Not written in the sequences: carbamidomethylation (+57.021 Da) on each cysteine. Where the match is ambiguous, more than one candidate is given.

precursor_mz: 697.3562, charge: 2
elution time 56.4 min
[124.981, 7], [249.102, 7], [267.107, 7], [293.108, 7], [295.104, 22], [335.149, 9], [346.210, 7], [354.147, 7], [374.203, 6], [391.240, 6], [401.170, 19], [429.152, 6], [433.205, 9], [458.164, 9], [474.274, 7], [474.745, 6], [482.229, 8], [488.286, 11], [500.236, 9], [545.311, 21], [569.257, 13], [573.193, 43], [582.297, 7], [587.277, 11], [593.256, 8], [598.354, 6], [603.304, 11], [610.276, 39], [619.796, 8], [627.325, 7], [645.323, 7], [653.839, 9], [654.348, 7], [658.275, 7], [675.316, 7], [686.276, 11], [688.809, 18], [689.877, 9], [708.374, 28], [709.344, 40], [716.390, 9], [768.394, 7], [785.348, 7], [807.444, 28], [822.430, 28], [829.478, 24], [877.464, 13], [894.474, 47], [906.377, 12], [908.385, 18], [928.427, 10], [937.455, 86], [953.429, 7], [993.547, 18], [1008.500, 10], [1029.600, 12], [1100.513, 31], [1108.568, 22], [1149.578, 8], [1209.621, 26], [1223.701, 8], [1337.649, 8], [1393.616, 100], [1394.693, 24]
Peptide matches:
* SPTDVSVYGPMLK, 0.99
Modifications: none | Elemental formula: C62H100N14O20S | Calculated mass: 1392.6959 Da | Precursor error: +1.4 ppm | Share of listed intensity explained: 27% | Source protein: Collagen type VI alpha 3 chain (COL6A3, A0A674BAB3) | Precursor neutral mass: 1392.698 Da | Stretches of unproven order: M11-K13
Peak identities:
mz,ion
391.240,y3
401.170,b4
482.229,b5-18
488.286,y4
500.236,b5
545.311,y5
569.257,b6-18
587.277,b6
645.323,y12-17^2
653.839,y12^2
708.374,y6
807.444,y7
894.474,y8
993.547,y9
1108.568,y10
1209.621,y11

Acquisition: Cleaved with trypsin. Acquired on timsTOF Pro.